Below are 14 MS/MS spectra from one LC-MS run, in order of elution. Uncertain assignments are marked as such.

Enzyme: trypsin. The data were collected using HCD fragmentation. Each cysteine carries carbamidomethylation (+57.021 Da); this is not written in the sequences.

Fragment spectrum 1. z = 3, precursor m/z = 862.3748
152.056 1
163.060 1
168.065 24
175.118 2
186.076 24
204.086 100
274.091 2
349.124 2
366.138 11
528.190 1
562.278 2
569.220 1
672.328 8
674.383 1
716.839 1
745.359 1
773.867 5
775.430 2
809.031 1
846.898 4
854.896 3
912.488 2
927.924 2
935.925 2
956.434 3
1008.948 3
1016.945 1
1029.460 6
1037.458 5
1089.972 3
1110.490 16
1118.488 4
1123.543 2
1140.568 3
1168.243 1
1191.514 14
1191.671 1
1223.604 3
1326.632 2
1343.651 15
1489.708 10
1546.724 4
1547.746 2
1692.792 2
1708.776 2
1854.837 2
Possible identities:
1) NN[+1444.5339]HTASILDR - 0.90
Mods: an N-glycan of composition HexNAc4Hex3Fuc1 on N2; Matched intensity: 75%; Bond coverage: 4 of 9; Order not shown by the fragments: A5-D9
Peak annotations:
oxonium HexNAc-2H2O	168.065
y1	175.118
oxonium HexNAc-H2O	186.076
oxonium HexNAc	204.086
b3-NH3	349.124
oxonium HexHexNAc	366.138
oxonium Hex2HexNAc	528.190
Y1^2	672.328
y6	674.383
Y1+Fuc^2	745.359
Y2^2	773.867
y7	775.430
Y2+Fuc^2	846.898
Y3^2	854.896
y8	912.488
Y4^2	935.925
Y5^2	1016.945
Y0	1140.568
Y1	1343.651
Y1+Fuc	1489.708
Y2	1546.724
Y2+Fuc	1692.792
Y3	1708.776

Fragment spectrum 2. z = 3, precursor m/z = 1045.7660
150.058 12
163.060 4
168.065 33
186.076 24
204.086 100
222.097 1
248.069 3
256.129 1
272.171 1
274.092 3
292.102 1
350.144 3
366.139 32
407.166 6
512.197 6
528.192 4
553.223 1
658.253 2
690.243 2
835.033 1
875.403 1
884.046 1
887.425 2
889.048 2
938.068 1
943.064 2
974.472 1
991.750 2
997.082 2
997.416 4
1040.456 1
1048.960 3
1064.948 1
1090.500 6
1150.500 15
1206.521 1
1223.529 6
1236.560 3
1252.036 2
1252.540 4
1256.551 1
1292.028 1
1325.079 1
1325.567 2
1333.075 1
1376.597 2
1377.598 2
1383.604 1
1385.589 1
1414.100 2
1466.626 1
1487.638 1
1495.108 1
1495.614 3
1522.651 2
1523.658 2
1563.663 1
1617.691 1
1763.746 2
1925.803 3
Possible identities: no peptide assigned

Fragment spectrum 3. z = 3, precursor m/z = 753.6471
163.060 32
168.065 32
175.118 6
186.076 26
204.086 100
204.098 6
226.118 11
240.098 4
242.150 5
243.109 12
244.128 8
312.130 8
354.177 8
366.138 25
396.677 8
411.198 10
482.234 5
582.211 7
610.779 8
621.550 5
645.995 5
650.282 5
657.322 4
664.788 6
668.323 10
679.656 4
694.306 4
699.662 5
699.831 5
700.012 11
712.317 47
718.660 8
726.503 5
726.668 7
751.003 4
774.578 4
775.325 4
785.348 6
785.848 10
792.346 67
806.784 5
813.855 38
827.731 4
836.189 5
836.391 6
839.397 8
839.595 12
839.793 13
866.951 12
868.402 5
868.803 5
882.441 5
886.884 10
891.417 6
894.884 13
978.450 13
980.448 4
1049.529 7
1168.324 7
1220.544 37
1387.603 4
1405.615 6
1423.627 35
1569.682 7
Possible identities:
1) N[+1038.3751]QSVPLSCCR - 0.90
Mods: an N-glycan of composition HexNAc2Hex3Fuc1 on N1; Matched intensity: 67%; Bond coverage: 5 of 9; Order not shown by the fragments: N1-Q2, P5-L6, S7-C9
Peak annotations:
oxonium HexNAc-2H2O	168.065
y1	175.118
oxonium HexNAc-H2O	186.076
oxonium HexNAc	204.086
b2	243.109
b3-H2O	312.130
oxonium HexHexNAc	366.138
y6^2	396.677
b4-H2O	411.198
y4	582.211
Y0^2	610.779
Y1^2	712.317
y6-NH3	775.325
Y1+Fuc^2	785.348
Y1+Fuc^2 13C	785.848
y6	792.346
Y2^2	813.855
b8-H2O	868.402
Y2+Fuc^2	886.884
y7	891.417
Y3^2	894.884
y8	978.450
Y0	1220.544
Y1	1423.627
Y1+Fuc	1569.682

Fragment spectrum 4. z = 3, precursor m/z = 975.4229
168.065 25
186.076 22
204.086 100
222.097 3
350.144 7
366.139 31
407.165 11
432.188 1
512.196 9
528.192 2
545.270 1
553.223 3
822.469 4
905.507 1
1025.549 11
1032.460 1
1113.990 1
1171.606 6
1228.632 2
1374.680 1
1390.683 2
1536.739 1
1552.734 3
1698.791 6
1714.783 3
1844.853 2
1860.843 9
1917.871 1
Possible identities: unknown

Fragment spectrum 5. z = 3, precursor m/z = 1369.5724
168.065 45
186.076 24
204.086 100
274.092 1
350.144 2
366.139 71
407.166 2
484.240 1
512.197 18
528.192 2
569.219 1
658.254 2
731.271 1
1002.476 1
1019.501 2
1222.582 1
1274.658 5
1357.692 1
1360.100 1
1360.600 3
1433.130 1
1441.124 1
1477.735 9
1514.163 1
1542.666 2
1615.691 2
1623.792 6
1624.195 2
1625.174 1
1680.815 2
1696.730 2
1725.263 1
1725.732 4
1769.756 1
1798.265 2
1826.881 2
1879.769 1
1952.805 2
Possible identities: no peptide assigned

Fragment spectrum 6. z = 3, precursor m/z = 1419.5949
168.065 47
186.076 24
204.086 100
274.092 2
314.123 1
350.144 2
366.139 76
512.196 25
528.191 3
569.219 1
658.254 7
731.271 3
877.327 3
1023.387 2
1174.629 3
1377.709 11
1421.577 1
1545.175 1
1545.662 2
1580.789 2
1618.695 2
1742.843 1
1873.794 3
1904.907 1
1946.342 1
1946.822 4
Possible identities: no peptide assigned

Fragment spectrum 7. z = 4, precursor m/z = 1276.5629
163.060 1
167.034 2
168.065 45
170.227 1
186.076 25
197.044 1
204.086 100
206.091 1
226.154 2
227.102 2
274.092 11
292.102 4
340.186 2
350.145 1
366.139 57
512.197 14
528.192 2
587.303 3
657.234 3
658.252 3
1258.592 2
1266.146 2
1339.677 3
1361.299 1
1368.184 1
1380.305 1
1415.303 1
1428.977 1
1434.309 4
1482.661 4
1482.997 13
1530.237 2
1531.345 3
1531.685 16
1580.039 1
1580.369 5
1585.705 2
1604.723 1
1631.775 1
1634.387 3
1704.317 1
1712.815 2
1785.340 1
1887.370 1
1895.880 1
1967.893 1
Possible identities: no confident match

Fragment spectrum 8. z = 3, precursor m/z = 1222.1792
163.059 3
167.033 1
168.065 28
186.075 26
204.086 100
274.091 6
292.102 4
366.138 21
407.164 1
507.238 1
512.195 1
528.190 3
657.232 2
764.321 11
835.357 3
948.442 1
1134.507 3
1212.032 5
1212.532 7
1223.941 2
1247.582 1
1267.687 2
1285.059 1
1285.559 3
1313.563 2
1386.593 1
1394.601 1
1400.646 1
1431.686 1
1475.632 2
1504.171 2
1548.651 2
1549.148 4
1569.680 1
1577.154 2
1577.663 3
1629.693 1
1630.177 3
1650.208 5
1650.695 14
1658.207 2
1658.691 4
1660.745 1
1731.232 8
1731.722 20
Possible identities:
1) GDHNDSYALLGELAPCGSTDK with an N-glycan of about 1445 Da, composition not settled - 0.90
Peak annotations:
oxonium HexNAc-2H2O	168.065
oxonium HexNAc-H2O	186.075
oxonium HexNAc	204.086
b3-H2O	292.102
oxonium HexHexNAc	366.138
y5	507.238
oxonium HexHexNAcFuc	512.195
oxonium Hex2HexNAc	528.190
y7	764.321
y8	835.357
y9	948.442
y11	1134.507
Y1^2	1212.032
Y1^2 13C	1212.532
y12	1247.582
Y1+Fuc^2	1285.059
Y1+Fuc^2 13C	1285.559
Y2^2	1313.563
Y2+Fuc^2	1386.593
Y3^2	1394.601
Y4^2	1475.632

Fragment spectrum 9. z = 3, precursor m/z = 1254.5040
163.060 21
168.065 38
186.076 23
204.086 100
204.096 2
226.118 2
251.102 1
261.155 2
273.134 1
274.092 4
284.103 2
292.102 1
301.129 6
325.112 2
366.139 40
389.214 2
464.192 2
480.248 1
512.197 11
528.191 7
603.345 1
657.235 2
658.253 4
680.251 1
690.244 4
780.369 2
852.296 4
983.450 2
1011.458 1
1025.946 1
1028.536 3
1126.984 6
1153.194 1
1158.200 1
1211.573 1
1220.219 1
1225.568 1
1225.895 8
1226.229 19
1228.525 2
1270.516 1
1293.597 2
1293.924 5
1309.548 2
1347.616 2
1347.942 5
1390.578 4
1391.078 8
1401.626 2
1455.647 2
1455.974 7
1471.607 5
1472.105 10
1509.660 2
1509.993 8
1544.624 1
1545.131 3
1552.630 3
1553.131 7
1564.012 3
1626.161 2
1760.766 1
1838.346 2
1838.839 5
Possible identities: unassigned

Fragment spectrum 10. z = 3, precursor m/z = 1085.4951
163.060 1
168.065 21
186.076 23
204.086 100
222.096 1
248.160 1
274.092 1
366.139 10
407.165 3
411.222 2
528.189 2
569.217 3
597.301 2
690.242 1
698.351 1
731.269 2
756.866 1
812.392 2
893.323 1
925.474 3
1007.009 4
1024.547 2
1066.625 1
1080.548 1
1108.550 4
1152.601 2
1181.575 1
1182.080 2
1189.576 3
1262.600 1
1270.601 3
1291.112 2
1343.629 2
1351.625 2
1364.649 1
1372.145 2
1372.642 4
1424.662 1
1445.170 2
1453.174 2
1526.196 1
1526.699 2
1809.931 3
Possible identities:
1) LNDTTLQVLNTWYTK carrying about 1445 Da of N-glycan of unsettled composition - 0.90
Peak annotations:
oxonium HexNAc-2H2O	168.065
oxonium HexNAc-H2O	186.076
oxonium HexNAc	204.086
y2	248.160
oxonium HexHexNAc	366.139
y3	411.222
oxonium Hex2HexNAc	528.189
y4	597.301
y5	698.351
y6	812.392
y7	925.474
Y1^2	1007.009
y8	1024.547
Y2^2	1108.550
y9	1152.601
Y2+Fuc^2	1181.575
Y2+Fuc^2 13C	1182.080
Y3^2	1189.576
Y4^2	1270.601
Y5^2	1351.625
Y0	1809.931

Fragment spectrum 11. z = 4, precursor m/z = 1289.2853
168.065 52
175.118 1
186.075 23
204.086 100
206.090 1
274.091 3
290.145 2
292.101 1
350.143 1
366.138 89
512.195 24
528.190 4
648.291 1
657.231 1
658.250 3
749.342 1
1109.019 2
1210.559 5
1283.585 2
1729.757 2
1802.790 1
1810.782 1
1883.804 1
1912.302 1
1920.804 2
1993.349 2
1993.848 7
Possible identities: unidentified

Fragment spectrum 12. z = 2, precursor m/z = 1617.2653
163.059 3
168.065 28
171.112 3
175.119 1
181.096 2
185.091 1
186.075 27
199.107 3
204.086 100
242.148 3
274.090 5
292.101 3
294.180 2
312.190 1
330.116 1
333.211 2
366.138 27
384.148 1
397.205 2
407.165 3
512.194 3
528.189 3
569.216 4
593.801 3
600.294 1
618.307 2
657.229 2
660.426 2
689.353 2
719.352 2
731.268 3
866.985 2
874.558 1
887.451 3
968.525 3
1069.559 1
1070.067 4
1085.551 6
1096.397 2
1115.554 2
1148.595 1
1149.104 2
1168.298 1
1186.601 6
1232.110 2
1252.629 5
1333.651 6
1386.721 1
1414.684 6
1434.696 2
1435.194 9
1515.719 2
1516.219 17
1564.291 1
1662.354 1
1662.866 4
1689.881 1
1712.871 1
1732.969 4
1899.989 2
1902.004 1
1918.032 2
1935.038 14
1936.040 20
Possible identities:
1) LQLSNGNMTLTLLSVK plus an N-glycan near 1502 Da; its composition is open - 0.90
Peak annotations:
oxonium HexNAc-2H2O	168.065
oxonium HexNAc-H2O	186.075
oxonium HexNAc	204.086
b2	242.148
y3	333.211
oxonium HexHexNAc	366.138
oxonium Hex2HexNAc	528.189
y6	660.426
y8	874.558
Y2^2	1069.559
Y1	1935.038
Y1 13C	1936.040

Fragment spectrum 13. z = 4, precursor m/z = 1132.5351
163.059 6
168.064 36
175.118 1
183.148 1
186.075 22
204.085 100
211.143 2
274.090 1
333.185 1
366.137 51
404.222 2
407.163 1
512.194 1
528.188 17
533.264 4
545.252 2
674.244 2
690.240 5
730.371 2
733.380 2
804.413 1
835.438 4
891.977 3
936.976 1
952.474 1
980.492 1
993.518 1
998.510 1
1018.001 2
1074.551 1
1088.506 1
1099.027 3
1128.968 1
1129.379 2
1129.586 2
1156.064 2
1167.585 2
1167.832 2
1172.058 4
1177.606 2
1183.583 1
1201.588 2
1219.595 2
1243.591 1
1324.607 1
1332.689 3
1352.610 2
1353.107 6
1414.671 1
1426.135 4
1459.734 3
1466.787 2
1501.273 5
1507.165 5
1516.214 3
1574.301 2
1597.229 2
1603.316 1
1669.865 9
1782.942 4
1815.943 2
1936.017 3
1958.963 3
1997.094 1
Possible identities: not identified

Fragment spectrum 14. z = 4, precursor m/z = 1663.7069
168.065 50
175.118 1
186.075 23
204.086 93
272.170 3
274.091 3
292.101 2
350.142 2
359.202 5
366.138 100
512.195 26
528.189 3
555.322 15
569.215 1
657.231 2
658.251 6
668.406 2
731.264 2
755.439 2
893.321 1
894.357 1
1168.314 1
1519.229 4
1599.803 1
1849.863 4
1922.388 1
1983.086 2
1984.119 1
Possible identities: no peptide assigned